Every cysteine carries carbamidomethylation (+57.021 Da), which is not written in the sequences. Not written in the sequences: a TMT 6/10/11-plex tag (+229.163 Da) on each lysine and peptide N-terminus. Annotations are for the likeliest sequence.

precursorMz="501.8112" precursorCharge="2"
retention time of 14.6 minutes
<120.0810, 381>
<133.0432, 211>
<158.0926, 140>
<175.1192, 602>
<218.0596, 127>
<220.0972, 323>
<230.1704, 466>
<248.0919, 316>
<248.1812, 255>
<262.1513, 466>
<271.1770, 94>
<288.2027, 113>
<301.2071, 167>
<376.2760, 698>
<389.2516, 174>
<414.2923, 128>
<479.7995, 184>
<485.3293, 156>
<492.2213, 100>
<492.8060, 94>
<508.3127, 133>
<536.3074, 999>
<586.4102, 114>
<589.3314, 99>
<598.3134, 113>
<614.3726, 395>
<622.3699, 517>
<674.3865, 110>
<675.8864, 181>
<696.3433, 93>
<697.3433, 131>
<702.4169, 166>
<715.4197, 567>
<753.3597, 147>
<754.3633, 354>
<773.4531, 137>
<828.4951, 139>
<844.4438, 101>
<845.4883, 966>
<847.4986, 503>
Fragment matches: 175.1192 [y1], 288.2027 [y2], 389.2516 [y3], 589.3314 [y5], 702.4169 [y6], 301.2071 [b1], 414.2923 [b2], 485.3293 [b3], 614.3726 [b4], 715.4197 [b5], 158.0926 [y1-17], 271.1770 [y2-17], 492.8060 [precursor-18^2+], 230.1704 [tag ion]
Top candidate: AIAETLR - high, 99%
Monoisotopic mass: 1001.6072 Da | Mass error: +0.6 ppm | Intensity explained: 30% | Bond coverage: 6 of 6 | Organism: Chlamydomonas reinhardtii | Neutral mass: 1001.608 Da

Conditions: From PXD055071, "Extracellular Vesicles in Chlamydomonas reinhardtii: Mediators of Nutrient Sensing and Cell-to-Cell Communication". The biological material was derived from Chlamydomonas reinhardtii. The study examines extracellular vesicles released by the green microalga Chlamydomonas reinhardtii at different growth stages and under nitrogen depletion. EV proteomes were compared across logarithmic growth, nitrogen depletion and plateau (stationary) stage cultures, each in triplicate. Experimental condition: material: extracellular vesicles from culture medium. Proteins were digested with trypsin. MS/MS on Orbitrap Fusion, fragmentation by HCD.